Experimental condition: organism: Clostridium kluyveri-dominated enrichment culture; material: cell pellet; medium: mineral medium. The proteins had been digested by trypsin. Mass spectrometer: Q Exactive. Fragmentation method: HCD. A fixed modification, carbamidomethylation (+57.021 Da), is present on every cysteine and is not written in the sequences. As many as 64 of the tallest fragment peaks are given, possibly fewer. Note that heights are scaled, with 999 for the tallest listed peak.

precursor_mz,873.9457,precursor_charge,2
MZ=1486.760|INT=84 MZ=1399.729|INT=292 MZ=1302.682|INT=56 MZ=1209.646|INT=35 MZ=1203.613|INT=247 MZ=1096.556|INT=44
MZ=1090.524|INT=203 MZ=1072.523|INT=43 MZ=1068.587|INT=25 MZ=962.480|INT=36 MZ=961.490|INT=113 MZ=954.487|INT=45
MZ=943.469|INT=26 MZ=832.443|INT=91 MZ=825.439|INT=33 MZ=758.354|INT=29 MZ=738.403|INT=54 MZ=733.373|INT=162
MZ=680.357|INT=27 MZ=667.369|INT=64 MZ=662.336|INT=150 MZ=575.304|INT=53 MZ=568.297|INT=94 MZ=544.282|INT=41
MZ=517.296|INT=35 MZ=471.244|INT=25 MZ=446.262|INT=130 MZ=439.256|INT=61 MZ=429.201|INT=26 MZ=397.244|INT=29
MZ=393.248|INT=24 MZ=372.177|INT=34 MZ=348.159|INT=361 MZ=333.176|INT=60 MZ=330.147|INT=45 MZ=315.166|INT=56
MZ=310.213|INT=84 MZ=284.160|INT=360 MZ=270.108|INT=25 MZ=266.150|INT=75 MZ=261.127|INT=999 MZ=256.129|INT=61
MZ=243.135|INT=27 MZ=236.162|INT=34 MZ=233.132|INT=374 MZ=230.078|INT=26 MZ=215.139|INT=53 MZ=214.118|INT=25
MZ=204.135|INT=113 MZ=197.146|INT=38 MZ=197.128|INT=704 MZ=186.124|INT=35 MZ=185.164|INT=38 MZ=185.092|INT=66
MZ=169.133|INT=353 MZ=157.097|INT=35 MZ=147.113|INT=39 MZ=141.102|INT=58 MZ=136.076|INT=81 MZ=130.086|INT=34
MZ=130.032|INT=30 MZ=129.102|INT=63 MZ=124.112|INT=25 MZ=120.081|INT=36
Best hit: M[+15.9949]LSPVIEEVASELEGK (high)
Formula: C75H127N17O28S
Bond coverage: 14 of 15
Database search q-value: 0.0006
Marked peaks: 147.11 [y1 +K]; 204.14 [y2 +G]; 333.18 [y3 +E]; 446.26 [y4 +L]; 575.30 [y5 +E]; 662.34 [y6 +S]; 733.37 [y7 +A]; 832.44 [y8 +V]; 961.49 [y9 +E]; 1090.52 [y10 +E]; 1203.61 [y11 +I]; 1302.68 [y12 +V]; 1399.73 [y13 +P]; 1486.76 [y14 +S]; 261.13 [b2 +M[+15.9949]L]; 348.16 [b3 +S]; 544.28 [b5 +PV]; 129.10 [y1-H2O]; 130.09 [y1-NH3]; 186.12 [y2-H2O]; 315.17 [y3-H2O]; 943.47 [y9-H2O]; 1072.52 [y10-H2O]; 197.13 [b2-CH4SO]; 284.16 [b3-CH4SO]; 330.15 [b3-H2O]; 233.13 [a2]; 157.10 [int. SP-CO]; 185.09 [int. SP]; 215.14 [int. IE-CO]; 243.14 [int. IE]; 310.21 [int. PVI]; 372.18 [int. IEE]; 397.24 [int. LSPV]; 429.20 [int. EEVA]; 439.26 [int. PVIE]; 471.24 [int. VIEE]; 568.30 [int. PVIEE]; 667.37 [int. PVIEEV]